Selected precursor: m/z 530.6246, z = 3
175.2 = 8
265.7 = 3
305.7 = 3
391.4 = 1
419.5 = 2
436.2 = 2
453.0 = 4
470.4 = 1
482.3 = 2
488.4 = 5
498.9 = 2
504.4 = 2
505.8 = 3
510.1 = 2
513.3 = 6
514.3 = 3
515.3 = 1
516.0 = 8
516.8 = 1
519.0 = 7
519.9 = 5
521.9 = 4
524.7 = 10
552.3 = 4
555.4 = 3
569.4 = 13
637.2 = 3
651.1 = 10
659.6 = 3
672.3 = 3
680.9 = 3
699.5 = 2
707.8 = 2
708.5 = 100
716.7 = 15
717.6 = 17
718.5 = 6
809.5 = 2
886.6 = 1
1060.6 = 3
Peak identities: {"175.2": "y1 +R", "552.3": "y4 +VYD", "809.5": "y7 +TGV", "482.3": "y9^2+ +PG", "1060.6": "y10 +P", "265.7": "b3^2+ +(+229.16)-SGR", "569.4": "b10^2+", "651.1": "b11^2+ +Y", "436.2": "y3-17", "521.9": "y10-18^2+", "513.3": "b3-17", "699.5": "b12-18^2+", "708.5": "y6 or b12^2+", "524.7": "p-18^3+", "514.3": "b3-17 13C"}
Hits:
1. (+229.16)-SGRPPGTGVVYDR: high
PTMs: a TMT 6/10/11-plex tag on the N-terminus
Elemental formula: C66[13C]4H113N20[15N]O21
Theoretical neutral mass: 1588.8524 Da
Precursor mass error: -0.3 ppm
Bonds covered: 7 of 12
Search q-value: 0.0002
Protein: Histone-lysine N-methyltransferase SETD2 (SETD2, Q9BYW2)
Residues: 1310-1322
Protein's organism: Homo sapiens

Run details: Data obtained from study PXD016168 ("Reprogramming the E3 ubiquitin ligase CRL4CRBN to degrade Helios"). The analysed material came from Homo sapiens. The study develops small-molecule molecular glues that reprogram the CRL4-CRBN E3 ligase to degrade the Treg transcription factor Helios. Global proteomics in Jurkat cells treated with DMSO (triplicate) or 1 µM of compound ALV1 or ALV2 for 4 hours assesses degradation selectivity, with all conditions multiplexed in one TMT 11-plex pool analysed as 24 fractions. Sample details: run type: fraction series; strain: Jurkat; material: cells; health: T-cell acute lymphoblastic leukemia cell line; time: 4 hours; tmt channels: vehicle (DMSO) x3, ALV1 1 µM, ALV2 1 µM; fraction: 20. Digestion enzyme: trypsin. The peptide ions were fragmented by CID; the mass spectrometer was Orbitrap Fusion Lumos. Fragment masses are of low resolution, good to about 0.5 m/z.